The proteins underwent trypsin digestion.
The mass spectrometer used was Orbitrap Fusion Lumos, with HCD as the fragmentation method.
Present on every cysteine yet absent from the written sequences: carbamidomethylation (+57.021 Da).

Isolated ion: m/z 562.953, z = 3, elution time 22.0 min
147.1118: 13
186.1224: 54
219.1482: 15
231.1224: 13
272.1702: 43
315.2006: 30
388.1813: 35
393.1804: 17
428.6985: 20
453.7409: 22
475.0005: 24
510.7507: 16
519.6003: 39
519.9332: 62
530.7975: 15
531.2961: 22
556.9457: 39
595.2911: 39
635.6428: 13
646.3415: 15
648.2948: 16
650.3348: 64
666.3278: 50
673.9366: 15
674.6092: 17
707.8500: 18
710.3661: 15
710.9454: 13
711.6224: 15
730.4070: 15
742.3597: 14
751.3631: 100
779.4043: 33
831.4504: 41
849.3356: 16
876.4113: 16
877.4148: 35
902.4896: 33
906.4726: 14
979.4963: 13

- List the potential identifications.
  GKSDPYHATSGALSPAK
Estimated confidence: very high

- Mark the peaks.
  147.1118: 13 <y(1)>
186.1224: 54 <b(2)>
219.1482: 15 <?>
231.1224: 13 <?>
272.1702: 43 <?>
315.2006: 30 <y(3)>
388.1813: 35 <b(4)>
393.1804: 17 <b(7)^2+>
428.6985: 20 <b(8)^2+>
453.7409: 22 <?>
475.0005: 24 <?>
510.7507: 16 <?>
519.6003: 39 <?>
519.9332: 62 <?>
530.7975: 15 <?>
531.2961: 22 <?>
556.9457: 39 <parent-18^3+>
595.2911: 39 <?>
635.6428: 13 <?>
646.3415: 15 <?>
648.2948: 16 <b(6)>
650.3348: 64 <y(13)^2+>
666.3278: 50 <?>
673.9366: 15 <?>
674.6092: 17 <?>
707.8500: 18 <y(14)^2+>
710.3661: 15 <?>
710.9454: 13 <?>
711.6224: 15 <?>
730.4070: 15 <y(8)>
742.3597: 14 <y(15)-18^2+>
751.3631: 100 <y(15)^2+>
779.4043: 33 <?>
831.4504: 41 <y(9)>
849.3356: 16 <?>
876.4113: 16 <?>
877.4148: 35 <?>
902.4896: 33 <y(10)>
906.4726: 14 <?>
979.4963: 13 <?>
Probably mixed in: KHQALQAEIAGHEPR (3+, m/z 562.30): y(2) 272.1702, y(5) 595.2911, y(6) 666.3278, b(8) 906.4726, y(9) 979.4963